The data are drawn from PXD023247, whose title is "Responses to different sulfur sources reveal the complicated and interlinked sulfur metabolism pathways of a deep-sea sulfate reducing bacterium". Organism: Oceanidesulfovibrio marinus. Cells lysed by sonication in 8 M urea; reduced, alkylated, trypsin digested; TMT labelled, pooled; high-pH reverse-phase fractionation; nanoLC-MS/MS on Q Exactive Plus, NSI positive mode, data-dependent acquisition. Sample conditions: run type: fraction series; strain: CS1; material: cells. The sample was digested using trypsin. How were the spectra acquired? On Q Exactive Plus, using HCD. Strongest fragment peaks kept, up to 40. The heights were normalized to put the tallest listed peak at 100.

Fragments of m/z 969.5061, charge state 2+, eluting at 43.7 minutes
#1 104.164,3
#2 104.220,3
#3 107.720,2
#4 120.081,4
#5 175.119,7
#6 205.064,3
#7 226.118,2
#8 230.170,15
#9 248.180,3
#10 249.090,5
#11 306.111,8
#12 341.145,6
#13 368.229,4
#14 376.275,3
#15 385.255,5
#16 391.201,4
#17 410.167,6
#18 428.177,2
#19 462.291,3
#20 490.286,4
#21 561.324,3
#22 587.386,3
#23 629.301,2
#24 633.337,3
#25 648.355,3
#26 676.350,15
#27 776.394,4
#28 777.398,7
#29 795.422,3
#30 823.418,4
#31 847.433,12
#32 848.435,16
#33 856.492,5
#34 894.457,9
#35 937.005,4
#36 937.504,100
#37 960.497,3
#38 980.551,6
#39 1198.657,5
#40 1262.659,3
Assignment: [+229.1629]-PYADFAPM[+15.9949]GGTSIPLR
Probability: 90%
Modified residues: a TMT 6/10/11-plex tag on the N-terminus and oxidation on M8
Chemical formula: C85[13C]4H137N20[15N]O25S
Matched intensity: 65%
Bonds covered: 7 of 15
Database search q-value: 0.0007
Protein match: Adenylyl-sulfate reductase subunit beta (aprB, A0A6P1ZM66)
Residues: 66-81
Observed mass: 1936.998 Da
Residues the ladder does not order: P1-Y2, P7-I13, P14-L15
Peak labels:
m/z 175.119: y1
m/z 385.255: y3
m/z 1262.659: y12
m/z 490.286: b2
m/z 561.324: b3
m/z 676.350: b4
m/z 823.418: b5
m/z 894.457: b6
m/z 368.229: y3-NH3
m/z 980.551: y10-CH4SO
m/z 1198.657: y12-CH4SO
m/z 462.291: a2
m/z 648.355: a4
m/z 795.422: a5
m/z 937.504: parent-CH4SO^2+
m/z 960.497: parent-H2O^2+
m/z 120.081: imm. F
m/z 230.170: whole tag